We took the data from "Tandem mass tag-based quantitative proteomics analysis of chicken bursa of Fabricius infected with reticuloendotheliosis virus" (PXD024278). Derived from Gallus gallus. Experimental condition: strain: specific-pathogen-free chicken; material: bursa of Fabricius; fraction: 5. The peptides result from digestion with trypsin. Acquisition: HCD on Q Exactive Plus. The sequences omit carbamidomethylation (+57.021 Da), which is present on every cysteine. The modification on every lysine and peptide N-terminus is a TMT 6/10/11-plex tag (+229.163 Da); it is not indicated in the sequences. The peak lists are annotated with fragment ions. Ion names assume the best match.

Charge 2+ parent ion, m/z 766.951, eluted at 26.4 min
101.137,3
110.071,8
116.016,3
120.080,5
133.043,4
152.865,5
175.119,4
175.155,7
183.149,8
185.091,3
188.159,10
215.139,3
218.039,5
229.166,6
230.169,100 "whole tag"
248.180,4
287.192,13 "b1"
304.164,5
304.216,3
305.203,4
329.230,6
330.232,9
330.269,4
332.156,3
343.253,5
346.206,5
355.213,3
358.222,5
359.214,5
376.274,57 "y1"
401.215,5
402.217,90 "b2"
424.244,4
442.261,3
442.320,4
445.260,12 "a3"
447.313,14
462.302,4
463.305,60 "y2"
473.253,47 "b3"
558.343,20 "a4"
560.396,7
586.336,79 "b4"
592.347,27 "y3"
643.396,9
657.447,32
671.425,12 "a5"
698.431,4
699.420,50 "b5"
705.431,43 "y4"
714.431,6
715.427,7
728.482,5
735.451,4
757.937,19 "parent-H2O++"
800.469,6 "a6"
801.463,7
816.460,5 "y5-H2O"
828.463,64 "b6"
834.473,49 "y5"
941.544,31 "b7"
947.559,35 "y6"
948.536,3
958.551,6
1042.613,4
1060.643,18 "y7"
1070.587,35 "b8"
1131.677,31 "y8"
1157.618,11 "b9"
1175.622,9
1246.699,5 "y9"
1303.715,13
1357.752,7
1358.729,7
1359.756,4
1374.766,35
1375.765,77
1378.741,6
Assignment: GDALIELESK - 0.99
PTMs: only the fixed ones | Chemical formula: C62[13C]8H119N13[15N]2O22 | Theoretical neutral mass: 1531.8863 Da | Intensity explained: 69% | Cleavages seen: 9 of 9 | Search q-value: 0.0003 | Protein: G-rich RNA sequence binding factor 1 (GRSF1, A0A8V0XM09) | Position in protein: 170-179